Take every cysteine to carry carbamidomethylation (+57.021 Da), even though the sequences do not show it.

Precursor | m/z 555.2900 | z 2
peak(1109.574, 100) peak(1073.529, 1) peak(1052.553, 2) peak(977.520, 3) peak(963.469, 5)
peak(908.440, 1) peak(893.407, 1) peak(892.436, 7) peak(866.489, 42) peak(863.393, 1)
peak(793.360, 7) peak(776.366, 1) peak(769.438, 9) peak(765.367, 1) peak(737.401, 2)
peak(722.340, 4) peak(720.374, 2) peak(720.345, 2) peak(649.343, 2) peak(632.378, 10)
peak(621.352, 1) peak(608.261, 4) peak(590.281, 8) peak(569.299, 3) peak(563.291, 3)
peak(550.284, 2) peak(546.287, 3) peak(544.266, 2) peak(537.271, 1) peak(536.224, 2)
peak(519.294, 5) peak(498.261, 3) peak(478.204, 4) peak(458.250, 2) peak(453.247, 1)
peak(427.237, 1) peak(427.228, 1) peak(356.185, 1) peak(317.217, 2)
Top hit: GGEPHIMAVAK (0.99)
PTMs: none; Error: -4.0 ppm; Share of listed intensity explained: 80%; Bonds covered: 8 of 10; Protein match: Acetylornithine aminotransferase 2 (argD2, Q9A652); Location: 244-254; Protein's organism: Caulobacter vibrioides; Stretches of unproven order: G2-E3, M7-A8
Fragment annotation:
peak(1109.574, 100)(prec) peak(1073.529, 1)(?) peak(1052.553, 2)(y10) peak(977.520, 3)(y9-H2O) peak(963.469, 5)(b10)
peak(908.440, 1)(?) peak(893.407, 1)(?) peak(892.436, 7)(b9) peak(866.489, 42)(y8) peak(863.393, 1)(?)
peak(793.360, 7)(b8) peak(776.366, 1)(?) peak(769.438, 9)(y7) peak(765.367, 1)(a8) peak(737.401, 2)(?)
peak(722.340, 4)(?) peak(720.374, 2)(?) peak(720.345, 2)(?) peak(649.343, 2)(internal-PHIMAV) peak(632.378, 10)(y6)
peak(621.352, 1)(?) peak(608.261, 4)(?) peak(590.281, 8)(?) peak(569.299, 3)(?) peak(563.291, 3)(?)
peak(550.284, 2)(?) peak(546.287, 3)(prec-H2O^2+) peak(544.266, 2)(?) peak(537.271, 1)(?) peak(536.224, 2)(?)
peak(519.294, 5)(y5) peak(498.261, 3)(?) peak(478.204, 4)(b5) peak(458.250, 2)(?) peak(453.247, 1)(?)
peak(427.237, 1)(?) peak(427.228, 1)(?) peak(356.185, 1)(?) peak(317.217, 2)(y3)

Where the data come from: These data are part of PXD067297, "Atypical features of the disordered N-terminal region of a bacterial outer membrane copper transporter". The analysed material came from Caulobacter vibrioides NA1000. Sample conditions: strain: NA1000; medium: PYE. Protein digestion was performed with trypsin. The spectra were recorded on timsTOF Pro.